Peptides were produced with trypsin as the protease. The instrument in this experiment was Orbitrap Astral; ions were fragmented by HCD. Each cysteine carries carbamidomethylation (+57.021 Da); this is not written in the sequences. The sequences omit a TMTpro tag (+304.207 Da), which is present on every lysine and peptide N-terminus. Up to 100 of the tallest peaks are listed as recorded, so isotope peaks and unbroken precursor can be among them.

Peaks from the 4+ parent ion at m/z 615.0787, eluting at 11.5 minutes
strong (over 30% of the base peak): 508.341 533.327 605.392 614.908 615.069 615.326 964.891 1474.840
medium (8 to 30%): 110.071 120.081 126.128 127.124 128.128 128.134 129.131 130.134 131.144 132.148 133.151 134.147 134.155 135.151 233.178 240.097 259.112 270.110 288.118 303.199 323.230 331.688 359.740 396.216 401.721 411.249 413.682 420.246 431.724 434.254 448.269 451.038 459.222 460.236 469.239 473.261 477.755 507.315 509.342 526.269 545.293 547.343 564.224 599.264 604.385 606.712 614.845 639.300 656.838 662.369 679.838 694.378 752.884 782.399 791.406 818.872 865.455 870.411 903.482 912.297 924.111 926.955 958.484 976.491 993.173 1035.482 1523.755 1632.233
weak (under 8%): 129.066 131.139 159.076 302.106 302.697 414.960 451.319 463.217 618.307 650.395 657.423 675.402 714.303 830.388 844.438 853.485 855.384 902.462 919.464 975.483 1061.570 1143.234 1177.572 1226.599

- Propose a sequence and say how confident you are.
  DLEEAGGLGTEFSELPGK
Confidence: confident, 99%

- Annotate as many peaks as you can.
  605.39 = y3, 508.34 = y2, 533.33 = b2, 976.49 = b7, 128.13 = tag reporter, 303.20 = y3 2+, 791.41 = b4, 662.37 = b3, 135.15 = tag reporter, 133.15 = tag reporter, 130.13 = tag reporter, 120.08 = immonium F, 420.25 = b1, 131.14 = tag reporter, 134.16 = tag reporter, 134.15 = tag reporter, 127.12 = tag reporter, 129.13 = tag reporter, 288.12 = GTE internal, 126.13 = tag reporter, 132.15 = tag reporter, 270.11 = GTE-H2O internal, 128.13 = tag reporter, 509.34 = y2 M+1, 958.48 = b7-H2O, 1523.76 = b12, 359.74 = y4 2+, 131.14 = tag reporter, 919.46 = b6, 451.32 = y1, 844.44 = b5-H2O

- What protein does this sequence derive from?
  Nestin (NES, P48681), residues 1143 to 1160.

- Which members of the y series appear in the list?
  y1, y2, y3 and y4.